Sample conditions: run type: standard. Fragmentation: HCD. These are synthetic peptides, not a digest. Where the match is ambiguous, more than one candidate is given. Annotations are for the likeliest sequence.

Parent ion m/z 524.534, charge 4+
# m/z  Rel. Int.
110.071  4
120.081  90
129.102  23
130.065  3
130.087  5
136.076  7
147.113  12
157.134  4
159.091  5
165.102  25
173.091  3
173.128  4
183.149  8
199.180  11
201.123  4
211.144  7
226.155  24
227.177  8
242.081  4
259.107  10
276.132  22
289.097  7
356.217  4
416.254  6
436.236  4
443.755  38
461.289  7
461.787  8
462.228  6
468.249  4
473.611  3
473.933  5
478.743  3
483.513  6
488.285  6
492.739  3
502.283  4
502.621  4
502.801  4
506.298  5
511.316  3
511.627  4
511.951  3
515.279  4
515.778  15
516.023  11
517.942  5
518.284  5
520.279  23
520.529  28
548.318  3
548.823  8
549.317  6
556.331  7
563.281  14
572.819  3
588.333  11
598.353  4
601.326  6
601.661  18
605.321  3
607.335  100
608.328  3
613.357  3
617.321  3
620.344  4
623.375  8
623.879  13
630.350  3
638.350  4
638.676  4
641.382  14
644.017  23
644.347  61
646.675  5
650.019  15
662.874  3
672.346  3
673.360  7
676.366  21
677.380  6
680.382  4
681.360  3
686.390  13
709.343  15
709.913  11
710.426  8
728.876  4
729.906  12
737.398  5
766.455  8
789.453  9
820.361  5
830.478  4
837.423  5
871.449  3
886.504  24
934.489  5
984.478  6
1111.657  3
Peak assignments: 147.113 -> y1 +K; 462.228 -> y3 +WE; 563.281 -> y4 +T; 676.366 -> y5 +I; 789.453 -> y6 +L; 886.504 -> y7 +P; 443.755 -> y7(2+); 1111.657 -> y9 +PK; 556.331 -> y9(2+); 641.382 -> y11(2+) +GL; 709.913 -> y12(2+) +H; 473.611 -> y12(3+); 766.455 -> y13(2+) +I; 830.478 -> y14(2+) +Q; 650.019 -> y16(3+) +QC(+57.02); 276.132 -> b2 +FQ; 984.478 -> b8; 492.739 -> b8(2+); 605.321 -> b10(2+) +PK; 436.236 -> b11(3+) +P; 473.933 -> b12(3+) +L; 511.627 -> b13(3+) +I; 607.335 -> b15(3+) +TW; 129.102 -> y1-18; 130.087 -> y1-17; 259.107 -> b2-17; 520.279 -> parent-17(4+); 183.149 -> internal LP-28; 199.180 -> internal LI-28; 211.144 -> internal LP; 226.155 -> internal PK; 227.177 -> internal LI; 289.097 -> internal QC(+57.02); 110.071 -> H immonium; 120.081 -> F immonium; 159.091 -> W immonium; 520.529 -> parent-17(4+) M+1
Leading candidate: FQC(+57.02)QIHGLPKPLITWEK
Posterior probability: 99%
Chemical formula: C98H151N25O24S
Monoisotopic mass: 2094.1085 Da
Backbone bonds with an ion: 14 of 16